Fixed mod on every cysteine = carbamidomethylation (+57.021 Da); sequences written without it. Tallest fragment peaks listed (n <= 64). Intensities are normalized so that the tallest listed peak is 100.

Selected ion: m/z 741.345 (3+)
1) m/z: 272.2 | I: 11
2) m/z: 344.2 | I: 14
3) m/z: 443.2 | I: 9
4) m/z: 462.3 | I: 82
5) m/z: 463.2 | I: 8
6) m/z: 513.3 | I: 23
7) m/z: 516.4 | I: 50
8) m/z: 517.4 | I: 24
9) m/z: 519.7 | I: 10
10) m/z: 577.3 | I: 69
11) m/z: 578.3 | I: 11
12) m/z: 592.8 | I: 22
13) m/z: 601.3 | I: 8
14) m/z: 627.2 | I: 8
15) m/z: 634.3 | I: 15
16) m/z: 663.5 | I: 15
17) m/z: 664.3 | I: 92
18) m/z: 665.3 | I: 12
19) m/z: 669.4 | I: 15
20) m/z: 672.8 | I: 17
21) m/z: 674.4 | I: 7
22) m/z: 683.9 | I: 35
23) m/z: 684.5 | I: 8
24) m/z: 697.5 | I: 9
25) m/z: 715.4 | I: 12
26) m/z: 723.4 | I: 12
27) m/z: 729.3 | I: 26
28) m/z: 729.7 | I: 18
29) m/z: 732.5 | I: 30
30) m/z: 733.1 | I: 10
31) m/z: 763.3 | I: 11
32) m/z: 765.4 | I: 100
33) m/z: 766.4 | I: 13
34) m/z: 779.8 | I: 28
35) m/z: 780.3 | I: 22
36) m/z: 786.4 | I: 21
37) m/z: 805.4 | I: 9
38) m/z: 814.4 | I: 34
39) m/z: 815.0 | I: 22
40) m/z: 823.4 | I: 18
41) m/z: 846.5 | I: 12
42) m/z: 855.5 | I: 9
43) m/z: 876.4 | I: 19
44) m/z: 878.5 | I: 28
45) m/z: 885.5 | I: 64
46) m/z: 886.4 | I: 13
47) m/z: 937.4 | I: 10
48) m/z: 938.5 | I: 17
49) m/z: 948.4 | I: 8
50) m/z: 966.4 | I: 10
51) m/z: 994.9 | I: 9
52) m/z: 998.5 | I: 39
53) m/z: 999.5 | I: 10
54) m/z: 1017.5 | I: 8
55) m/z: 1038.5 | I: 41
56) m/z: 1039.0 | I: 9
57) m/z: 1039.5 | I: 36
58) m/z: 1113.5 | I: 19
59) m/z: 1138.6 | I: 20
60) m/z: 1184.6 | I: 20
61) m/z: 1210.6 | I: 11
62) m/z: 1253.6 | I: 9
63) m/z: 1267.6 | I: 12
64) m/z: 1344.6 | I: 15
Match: VADQVSDAVLDACLTSDPMSK
Conf.: 99%
Runners-up: -
Elemental formula: C91H152N24O36S2 | Calculated monoisotopic mass: 2221.0242 Da | Bonds covered: 13 of 20 | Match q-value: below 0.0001 | From protein: methionine adenosyltransferase (AB1Y20_005107, A0AB34J5M7) | Position in protein: 30-50 | Organism: Prymnesium parvum
Labelled peaks: [(462.3, "y4"), (577.3, "y5"), (664.3, "y6"), (765.4, "y7"), (878.5, "y8"), (1038.5, "y9"), (669.4, "y12^2+"), (855.5, "y16^2+"), (513.3, "b5"), (715.4, "b7"), (786.4, "b8"), (885.5, "b9"), (998.5, "b10"), (1113.5, "b11"), (1184.6, "b12"), (592.8, "b12^2+"), (1344.6, "b13"), (672.8, "b13^2+"), (729.3, "b14^2+"), (779.8, "b15^2+"), (823.4, "b16^2+"), (994.9, "b19^2+"), (846.5, "y16-18^2+"), (1017.5, "y19-18^2+"), (814.4, "b16-18^2+"), (463.2, "y4 isotope"), (578.3, "y5 isotope"), (665.3, "y6 isotope"), (766.4, "y7 isotope"), (886.4, "b9 isotope"), (999.5, "b10 isotope")]

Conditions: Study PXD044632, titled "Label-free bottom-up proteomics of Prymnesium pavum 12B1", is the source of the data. The biological material was derived from Prymnesium parvum. Experimental condition: strain: 12B1; material: lyophilized cell pellet; extract: tryptic peptides (urea/SDS lysate). Enzyme used for proteolysis: trypsin. Acquired on Orbitrap Fusion with CID. MS2 resolution: low (0.5 m/z tolerance).